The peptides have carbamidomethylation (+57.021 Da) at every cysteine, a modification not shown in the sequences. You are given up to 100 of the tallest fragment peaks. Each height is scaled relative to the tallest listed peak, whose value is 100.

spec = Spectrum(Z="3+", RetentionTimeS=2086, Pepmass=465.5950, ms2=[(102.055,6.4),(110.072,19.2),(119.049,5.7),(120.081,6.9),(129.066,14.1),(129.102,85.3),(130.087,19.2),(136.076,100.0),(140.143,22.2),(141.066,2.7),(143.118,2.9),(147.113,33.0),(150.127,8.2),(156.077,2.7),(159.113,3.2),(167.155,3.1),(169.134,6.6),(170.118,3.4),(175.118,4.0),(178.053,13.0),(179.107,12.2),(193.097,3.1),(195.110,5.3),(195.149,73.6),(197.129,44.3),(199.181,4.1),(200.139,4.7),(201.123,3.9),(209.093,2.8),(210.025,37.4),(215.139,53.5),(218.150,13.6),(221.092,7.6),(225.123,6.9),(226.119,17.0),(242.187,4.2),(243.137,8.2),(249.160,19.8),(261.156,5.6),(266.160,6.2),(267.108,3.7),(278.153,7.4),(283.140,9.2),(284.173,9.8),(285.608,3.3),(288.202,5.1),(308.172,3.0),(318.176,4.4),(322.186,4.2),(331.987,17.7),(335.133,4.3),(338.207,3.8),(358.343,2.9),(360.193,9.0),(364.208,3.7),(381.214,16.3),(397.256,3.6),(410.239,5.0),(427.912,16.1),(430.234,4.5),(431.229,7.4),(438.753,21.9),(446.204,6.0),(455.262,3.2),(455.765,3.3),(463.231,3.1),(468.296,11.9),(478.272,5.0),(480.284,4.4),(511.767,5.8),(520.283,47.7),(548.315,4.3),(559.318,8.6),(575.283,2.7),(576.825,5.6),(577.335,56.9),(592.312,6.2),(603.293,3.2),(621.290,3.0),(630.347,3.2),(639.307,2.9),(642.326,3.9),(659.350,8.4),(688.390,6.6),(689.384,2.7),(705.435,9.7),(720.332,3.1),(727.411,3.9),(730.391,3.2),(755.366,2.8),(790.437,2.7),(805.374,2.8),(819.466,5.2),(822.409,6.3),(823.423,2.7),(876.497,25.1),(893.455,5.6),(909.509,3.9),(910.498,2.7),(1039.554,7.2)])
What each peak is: 147.113 y1 +K | 218.150 y2 +A | 381.214 y3 +Y | 480.284 y4 +V | 577.335 y5 +P | 705.435 y6 +K | 819.466 y7 +N | 410.239 y7^2 | 876.497 y8 +G | 438.753 y8^2 | 1039.554 y9 +Y | 520.283 y9^2 | 576.825 y10^2 +I | 243.137 b2 +EI | 129.102 y1-18 | 130.087 y1-17 | 200.139 y2-18 | 201.123 y2-17 | 430.234 y8-17^2 | 511.767 y9-17^2 | 225.123 b2-18 | 338.207 b3-18 | 102.055 a1 | 215.139 a2 | 169.134 int(PV-28) | 193.097 int(YG-28) | 197.129 int(PV) | 221.092 int(YG) | 335.133 int(YGN) | 360.193 int(PVY) | 431.229 int(PVYA) | 463.231 int(YGNK) | 136.076 Imm-Y
Ranking:
  EIIYGNKPVYAK: confident
Modified residues: none; Chemical formula: C66H103N15O18; Mass error: +1.9 ppm; Explained intensity: 55%; Cleavages seen: 10 of 11; Precursor neutral mass: 1393.763 Da

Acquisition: Protease: trypsin. The instrument in this experiment was Q Exactive; ions were fragmented by HCD.